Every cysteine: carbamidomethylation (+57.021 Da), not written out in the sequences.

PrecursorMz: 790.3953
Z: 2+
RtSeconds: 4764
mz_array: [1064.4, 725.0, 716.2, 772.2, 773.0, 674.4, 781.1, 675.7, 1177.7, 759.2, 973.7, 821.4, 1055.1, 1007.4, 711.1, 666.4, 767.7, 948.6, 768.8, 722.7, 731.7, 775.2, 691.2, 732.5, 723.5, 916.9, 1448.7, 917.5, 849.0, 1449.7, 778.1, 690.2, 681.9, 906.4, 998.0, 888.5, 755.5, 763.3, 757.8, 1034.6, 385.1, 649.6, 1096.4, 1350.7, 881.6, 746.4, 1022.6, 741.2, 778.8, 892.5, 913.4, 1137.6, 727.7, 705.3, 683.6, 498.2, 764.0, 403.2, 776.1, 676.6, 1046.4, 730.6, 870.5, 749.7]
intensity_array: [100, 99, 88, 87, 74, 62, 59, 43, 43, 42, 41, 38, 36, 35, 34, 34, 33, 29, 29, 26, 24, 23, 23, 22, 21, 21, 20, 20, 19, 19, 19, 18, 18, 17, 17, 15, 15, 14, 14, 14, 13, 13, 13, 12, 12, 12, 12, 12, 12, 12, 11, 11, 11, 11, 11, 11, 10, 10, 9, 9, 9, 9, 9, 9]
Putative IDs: {"TTTVIGN[Deamidated]AFPDSEVK": 0.90}
Formula: C69H110N16O26
Precursor mass error: -1.1 ppm
Intensity explained: 29%
Bond coverage: 6 of 14
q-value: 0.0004
Protein match: DNA-directed RNA polymerase subunit beta (rpoB, A6QEJ4)
Taxon: Staphylococcus aureus
Order not shown by the fragments: T1-V4, P10-K15
Explained peaks: y6 = 674.4, y7 = 821.4, y8 = 892.5, y9 = 1007.4, y10 = 1064.4, y11 = 1177.7, b4 = 403.2, b8 = 759.2, b9 = 906.4, y10-H2O = 1046.4, b4-H2O = 385.1, b5-H2O = 498.2, b8-H2O = 741.2, b9-H2O = 888.5, prec-H2O++ = 781.1

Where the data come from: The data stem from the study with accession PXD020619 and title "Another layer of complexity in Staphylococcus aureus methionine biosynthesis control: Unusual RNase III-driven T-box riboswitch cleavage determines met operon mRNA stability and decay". Source organism: Staphylococcus aureus subsp. aureus str. Newman. Conditions of this sample: strain: Newman; material: cells; medium: chemically defined medium without methionine; treatment: methionine addition after methionine deprivation; dose: 10 mM methionine; time: 60 min after methionine addition; method: Orbitrap Elite, label-free. The peptides result from digestion with trypsin. Precursors were fragmented using CID. Fragment tolerance: 0.5 m/z.